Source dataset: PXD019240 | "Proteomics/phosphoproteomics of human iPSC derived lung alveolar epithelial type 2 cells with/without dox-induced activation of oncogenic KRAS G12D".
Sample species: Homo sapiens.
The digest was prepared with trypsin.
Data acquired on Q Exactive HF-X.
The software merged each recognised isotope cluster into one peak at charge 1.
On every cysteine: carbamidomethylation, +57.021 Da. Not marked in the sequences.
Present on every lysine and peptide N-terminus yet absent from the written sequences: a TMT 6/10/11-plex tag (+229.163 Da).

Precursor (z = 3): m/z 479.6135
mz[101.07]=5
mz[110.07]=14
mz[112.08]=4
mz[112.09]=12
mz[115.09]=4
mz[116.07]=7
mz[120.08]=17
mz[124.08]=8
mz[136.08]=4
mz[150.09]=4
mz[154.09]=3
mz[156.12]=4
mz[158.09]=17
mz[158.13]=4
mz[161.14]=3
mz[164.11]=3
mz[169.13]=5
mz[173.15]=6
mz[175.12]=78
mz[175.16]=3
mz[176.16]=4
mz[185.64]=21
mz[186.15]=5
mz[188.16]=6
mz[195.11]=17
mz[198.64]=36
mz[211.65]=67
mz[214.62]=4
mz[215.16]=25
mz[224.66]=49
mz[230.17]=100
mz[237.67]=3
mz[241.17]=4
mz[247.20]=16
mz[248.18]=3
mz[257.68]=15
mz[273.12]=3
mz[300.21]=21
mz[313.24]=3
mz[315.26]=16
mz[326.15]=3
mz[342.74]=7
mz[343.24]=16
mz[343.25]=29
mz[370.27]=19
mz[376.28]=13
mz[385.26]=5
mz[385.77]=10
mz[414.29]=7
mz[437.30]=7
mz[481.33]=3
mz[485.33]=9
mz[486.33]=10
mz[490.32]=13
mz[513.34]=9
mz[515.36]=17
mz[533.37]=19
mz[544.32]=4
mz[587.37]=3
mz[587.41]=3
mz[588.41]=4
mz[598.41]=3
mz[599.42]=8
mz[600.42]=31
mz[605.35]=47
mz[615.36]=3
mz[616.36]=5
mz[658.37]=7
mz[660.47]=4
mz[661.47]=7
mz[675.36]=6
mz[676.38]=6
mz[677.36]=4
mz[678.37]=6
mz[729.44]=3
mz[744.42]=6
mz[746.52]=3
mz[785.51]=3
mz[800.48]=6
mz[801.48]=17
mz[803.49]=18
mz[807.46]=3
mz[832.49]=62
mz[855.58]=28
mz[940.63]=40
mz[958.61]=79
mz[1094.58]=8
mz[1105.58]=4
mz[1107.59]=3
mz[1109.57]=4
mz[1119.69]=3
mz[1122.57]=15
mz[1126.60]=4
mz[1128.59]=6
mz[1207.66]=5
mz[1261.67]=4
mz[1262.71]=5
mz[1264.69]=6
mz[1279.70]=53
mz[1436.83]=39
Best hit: LFDANKDR
Chance of being right: 0.95
Modifications: only the fixed ones
Monoisotopic mass: 1435.8189 Da
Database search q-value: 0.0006
Protein: Glucose-6-phosphate isomerase (GPI, P06744)
Measured neutral mass: 1435.819 Da
Residues the ladder does not order: N5-D7
Fragment matches: 175.12 y1 | 832.49 y5 | 1094.58 y7 | 343.25 b1 | 490.32 b2 | 605.35 b3 | 676.38 b4 | 1262.71 b7 | 158.09 y1-NH3 | 273.12 y2-NH3 | 744.42 y4-NH3 | 658.37 b4-H2O | 315.26 a1 | 1436.83 p | 112.09 Imm-R-NH3 | 120.08 Imm-F | 230.17 tag ion